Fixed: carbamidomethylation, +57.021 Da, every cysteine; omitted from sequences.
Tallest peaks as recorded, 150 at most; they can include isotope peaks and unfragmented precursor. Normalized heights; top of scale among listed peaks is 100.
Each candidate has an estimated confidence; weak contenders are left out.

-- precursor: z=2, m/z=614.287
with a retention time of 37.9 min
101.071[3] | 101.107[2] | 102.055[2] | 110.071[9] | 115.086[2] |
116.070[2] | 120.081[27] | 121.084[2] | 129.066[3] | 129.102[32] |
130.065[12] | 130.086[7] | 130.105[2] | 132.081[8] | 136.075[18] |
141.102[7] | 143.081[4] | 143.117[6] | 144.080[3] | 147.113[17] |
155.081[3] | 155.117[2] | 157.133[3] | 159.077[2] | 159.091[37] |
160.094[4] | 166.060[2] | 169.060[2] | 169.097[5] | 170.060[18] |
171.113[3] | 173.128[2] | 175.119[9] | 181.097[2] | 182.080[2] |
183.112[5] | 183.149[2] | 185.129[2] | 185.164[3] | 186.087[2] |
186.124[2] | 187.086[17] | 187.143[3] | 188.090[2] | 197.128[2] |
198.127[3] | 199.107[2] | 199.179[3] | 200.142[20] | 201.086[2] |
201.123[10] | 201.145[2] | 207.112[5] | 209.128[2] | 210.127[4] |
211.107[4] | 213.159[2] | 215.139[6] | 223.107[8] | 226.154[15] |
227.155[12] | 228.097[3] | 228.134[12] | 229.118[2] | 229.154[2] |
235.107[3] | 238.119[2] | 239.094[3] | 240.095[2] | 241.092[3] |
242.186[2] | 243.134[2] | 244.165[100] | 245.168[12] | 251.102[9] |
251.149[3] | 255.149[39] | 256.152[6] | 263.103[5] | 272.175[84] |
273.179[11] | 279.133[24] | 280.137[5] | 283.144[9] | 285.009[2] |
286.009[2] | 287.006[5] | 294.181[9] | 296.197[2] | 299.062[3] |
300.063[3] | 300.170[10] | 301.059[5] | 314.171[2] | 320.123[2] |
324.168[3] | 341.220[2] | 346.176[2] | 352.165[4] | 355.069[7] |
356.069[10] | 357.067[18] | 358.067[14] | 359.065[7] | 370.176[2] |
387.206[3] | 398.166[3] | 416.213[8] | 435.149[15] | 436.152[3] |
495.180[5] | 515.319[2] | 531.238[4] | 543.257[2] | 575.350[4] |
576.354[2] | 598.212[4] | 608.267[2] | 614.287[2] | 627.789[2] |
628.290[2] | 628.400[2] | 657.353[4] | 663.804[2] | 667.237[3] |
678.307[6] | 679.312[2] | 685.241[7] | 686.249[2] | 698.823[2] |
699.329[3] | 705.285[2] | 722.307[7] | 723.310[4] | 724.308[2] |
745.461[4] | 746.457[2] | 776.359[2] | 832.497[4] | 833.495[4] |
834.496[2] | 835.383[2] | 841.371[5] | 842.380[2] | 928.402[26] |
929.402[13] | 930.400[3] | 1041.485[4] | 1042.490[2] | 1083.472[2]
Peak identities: 101.107 imm K, 120.081 imm F, 121.084 imm F isotope, 129.102 y1-H2O, 130.086 y1-NH3, 130.105 y1-H2O isotope, 136.075 imm Y, 147.113 y1, 159.091 imm W, 160.094 imm W isotope, 173.128 IS-CO internal, 183.112 IS-H2O internal, 201.123 IS internal, 223.107 SY-CO internal, 226.154 y2-H2O, 235.107 FD-CO internal, 244.165 y2, 245.168 y2 isotope, 251.102 SY internal, 263.103 FD internal, 272.175 a2, 273.179 a2 isotope, 300.170 b2, 320.123 FDG internal, 387.206 b3, 416.213 y4, 435.149 FDGD internal, 436.152 FDGD internal isotope, 531.238 y5, 614.287 prec(2+), 678.307 y6, 679.312 y6 isotope, 841.371 y7, 842.380 y7 isotope, 928.402 y8, 929.402 y8 isotope, 930.400 y8 2nd isotope, 1041.485 y9, 1042.490 y9 isotope
Top candidate: WISYFDGDPK
Probability correct: 99%
Mods: none
Molecular formula: C59H78N12O17
Calculated mass: 1226.5608 Da
Protein: Alanine--tRNA ligase, mitochondrial (AARS2, Q5JTZ9)
Taxon: Homo sapiens
Stretches of unproven order: G7-D8

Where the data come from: Organism(s): Homo sapiens. Recorded for this sample: run type: fraction series; strain: HCCLM3; material: cells; health: hepatocellular carcinoma; method: Q Exactive, data-dependent LC-MS/MS. Fragmentation type: HCD.